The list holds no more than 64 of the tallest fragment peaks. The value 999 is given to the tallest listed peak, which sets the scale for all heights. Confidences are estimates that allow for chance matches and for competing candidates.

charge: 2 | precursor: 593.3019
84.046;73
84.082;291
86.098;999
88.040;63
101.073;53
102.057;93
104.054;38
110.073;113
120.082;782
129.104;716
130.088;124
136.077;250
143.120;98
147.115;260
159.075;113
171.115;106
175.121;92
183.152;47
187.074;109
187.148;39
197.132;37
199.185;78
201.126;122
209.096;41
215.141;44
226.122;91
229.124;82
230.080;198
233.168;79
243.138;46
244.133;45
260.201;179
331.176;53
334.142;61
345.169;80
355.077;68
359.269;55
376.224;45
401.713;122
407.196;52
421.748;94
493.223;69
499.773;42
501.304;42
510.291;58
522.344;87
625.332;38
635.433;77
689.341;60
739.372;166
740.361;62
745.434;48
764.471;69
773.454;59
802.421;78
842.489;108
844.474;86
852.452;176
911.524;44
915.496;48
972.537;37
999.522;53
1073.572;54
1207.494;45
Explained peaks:
m/z 84.082: imm. K-NH3
m/z 86.098: imm. L/I
m/z 88.040: a1
m/z 120.082: imm. F
m/z 129.104: y1-H2O
m/z 130.088: y1-NH3
m/z 136.077: imm. Y
m/z 147.115: y1
m/z 159.075: a2
m/z 187.074: b2
m/z 230.080: internal-ND
m/z 260.201: y2
m/z 334.142: b3
m/z 510.291: y4
m/z 625.332: y5
m/z 739.372: y6
m/z 852.452: y7
m/z 999.522: y8
Proposed peptide: DAFLNDSYLK, confident
Mods: none
Monoisotopic mass: 1184.5714 Da
Bonds covered: 7 of 9
Specificity: one end was not made by the enzyme
Order not fixed by the main ion series: D1-A2, S7-Y8

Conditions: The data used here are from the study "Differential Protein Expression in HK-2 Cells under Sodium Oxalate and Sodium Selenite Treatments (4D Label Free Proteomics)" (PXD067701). This one is from Homo sapiens. The sample: strain: HK-2; material: cells. The proteins were cleaved with trypsin. Instrument: Q Exactive (fragmentation by HCD).